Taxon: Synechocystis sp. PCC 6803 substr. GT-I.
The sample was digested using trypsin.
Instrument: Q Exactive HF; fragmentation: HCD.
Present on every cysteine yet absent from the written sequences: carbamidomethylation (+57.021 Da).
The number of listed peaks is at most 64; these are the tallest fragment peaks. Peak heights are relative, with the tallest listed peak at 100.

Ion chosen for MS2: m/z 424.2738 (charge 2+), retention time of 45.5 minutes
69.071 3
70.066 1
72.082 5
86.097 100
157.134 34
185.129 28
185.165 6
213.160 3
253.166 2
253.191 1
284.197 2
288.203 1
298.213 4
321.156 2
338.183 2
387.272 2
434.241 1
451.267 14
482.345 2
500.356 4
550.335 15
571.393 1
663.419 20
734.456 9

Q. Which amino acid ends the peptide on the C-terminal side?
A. It is tyrosine (Y).

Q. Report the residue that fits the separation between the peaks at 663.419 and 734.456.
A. They sit 71.037 apart, and that matches alanine (A) (residue mass 71.037).

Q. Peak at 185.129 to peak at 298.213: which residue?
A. A gap of 113.084 fits leucine or isoleucine (L/I), residue mass 113.084.

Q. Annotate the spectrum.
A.
m/z 86.10: imm L/I
m/z 157.13: a2
m/z 185.13: b2
m/z 663.42: y5
m/z 550.34: y4
m/z 451.27: y3
m/z 734.46: y6
m/z 185.17: LV-CO internal
m/z 72.08: imm V
m/z 298.21: b3
m/z 213.16: LV internal
m/z 321.16: y2-NH3
m/z 338.18: y2
m/z 482.35: LVLR internal
m/z 284.20: ALV internal
m/z 434.24: y3-NH3

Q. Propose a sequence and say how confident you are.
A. IALVLRY (0.99)

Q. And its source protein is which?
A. Sll1830 protein (sll1830, P73120), residues 352 to 358.

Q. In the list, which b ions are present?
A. b2 and b3.